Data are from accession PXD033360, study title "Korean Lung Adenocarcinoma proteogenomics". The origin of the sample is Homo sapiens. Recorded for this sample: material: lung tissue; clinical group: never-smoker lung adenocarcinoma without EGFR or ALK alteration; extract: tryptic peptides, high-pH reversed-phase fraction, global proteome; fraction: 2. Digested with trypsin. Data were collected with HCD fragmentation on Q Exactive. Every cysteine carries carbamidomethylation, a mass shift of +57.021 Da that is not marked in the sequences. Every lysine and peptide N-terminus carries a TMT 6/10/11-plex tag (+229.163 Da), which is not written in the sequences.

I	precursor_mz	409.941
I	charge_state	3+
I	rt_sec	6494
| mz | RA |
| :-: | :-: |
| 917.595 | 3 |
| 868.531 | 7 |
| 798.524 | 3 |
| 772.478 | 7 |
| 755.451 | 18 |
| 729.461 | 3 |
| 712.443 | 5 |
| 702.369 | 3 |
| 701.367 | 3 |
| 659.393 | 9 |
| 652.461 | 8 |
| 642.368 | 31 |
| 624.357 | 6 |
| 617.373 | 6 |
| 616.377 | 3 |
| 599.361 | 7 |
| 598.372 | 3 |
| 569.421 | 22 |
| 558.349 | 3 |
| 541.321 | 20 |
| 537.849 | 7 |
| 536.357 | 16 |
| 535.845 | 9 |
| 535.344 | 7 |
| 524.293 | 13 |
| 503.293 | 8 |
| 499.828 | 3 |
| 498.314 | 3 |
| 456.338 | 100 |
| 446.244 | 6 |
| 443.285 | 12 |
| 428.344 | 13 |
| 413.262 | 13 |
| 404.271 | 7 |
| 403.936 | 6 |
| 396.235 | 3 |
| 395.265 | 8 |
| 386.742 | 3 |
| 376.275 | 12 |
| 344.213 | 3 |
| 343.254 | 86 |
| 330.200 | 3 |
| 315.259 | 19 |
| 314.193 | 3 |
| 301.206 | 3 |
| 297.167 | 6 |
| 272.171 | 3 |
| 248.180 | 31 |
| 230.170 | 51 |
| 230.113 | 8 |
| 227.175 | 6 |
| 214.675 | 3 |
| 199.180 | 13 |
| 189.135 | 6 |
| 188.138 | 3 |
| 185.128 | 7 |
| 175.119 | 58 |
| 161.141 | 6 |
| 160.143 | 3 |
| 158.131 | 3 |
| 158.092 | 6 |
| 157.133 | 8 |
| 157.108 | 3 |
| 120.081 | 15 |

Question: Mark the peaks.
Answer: y1+ +R (175.119); y4+ +QVR (558.349); y5+ +T (659.393); y5++ (330.200); y6+ +I (772.478); y6++ (386.742); y7++ +I (443.285); b1+ +L (343.254); b2+ +I (456.338); b3+ +I (569.421); b5+ +TQ (798.524); y1-H2O+ (157.108); y1-NH3+ (158.092); y2-NH3+ (314.193); y3-NH3+ (413.262); y4-NH3+ (541.321); y5-NH3+ (642.368); y6-NH3+ (755.451); y7-NH3+ (868.531); b4-H2O+ (652.461); a1+ (315.259); a2+ (428.344); precursor-H2O+++ (403.936); int. II-CO (199.180); int. II (227.175); int. TQ (230.113); cleaved tag (230.170); precursor-H2O+++ isotope (404.271)

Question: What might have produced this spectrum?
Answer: LIITQVRR [almost certain, 99%]

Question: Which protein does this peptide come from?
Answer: Leucine-rich PPR motif-containing protein, mitochondrial (LRPPRC, P42704), residues 1110 to 1117.

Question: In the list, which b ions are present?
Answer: b1, b2, b3 and b5.

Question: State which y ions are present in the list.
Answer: y1, y4, y5, y6 and y7.

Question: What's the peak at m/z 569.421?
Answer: For m/z 569.421, the assignment is b3+: the first 3 residues (LII), charge 1+.